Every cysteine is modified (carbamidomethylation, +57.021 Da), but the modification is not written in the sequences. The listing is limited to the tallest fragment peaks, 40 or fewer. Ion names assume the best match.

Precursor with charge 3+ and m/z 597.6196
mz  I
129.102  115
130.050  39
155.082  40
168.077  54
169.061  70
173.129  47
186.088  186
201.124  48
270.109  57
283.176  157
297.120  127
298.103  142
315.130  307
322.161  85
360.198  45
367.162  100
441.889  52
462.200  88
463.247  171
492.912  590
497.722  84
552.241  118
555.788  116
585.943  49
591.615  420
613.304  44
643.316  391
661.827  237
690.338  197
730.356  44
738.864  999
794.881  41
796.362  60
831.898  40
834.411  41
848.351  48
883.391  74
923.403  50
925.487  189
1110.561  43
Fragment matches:
* 360.20 = y3
* 643.32 = y6
* 322.16 = y6(2+)
* 925.49 = y9
* 463.25 = y9(2+)
* 1110.56 = y11
* 555.79 = y11(2+)
* 613.30 = y12(2+)
* 661.83 = y13(2+)
* 690.34 = y14(2+)
* 738.86 = y15(2+)
* 492.91 = y15(3+)
* 831.90 = y17(2+)
* 186.09 = b2
* 315.13 = b3
* 730.36 = y15-17(2+)
* 168.08 = b2-18
* 169.06 = b2-17
* 297.12 = b3-18
* 298.10 = b3-17
* 848.35 = b9-18
* 591.62 = precursor-18(3+)
* 155.08 = internal PG
* 270.11 = internal GPD
* 283.18 = internal PGK
* 367.16 = internal PGPD
* 552.24 = internal PGPDGQ
Best candidate: QGEPGPDGQPGKPGEQGR
Estimated confidence: 99%
PTMs: none; Theoretical neutral mass: 1789.8343 Da; Precursor error: +1.5 ppm; Matched intensity: 86%; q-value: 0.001; Neutral mass: 1789.837 Da; Order taken from the database: G8-Q9, P10-K12, P13-E15, Q16-R18

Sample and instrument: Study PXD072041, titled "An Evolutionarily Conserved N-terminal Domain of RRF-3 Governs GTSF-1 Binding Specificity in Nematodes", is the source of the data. Species listed for the study: Caenorhabditis briggsae and Pristionchus pacificus. Conditions of this sample: material: whole animals (gravid adults); genotype: wild type; treatment: IgG control (rabbit IgG); time: adult; extract: immunoprecipitation. Proteolysis was carried out with trypsin. MS instrument: Q Exactive Plus | fragmentation: HCD.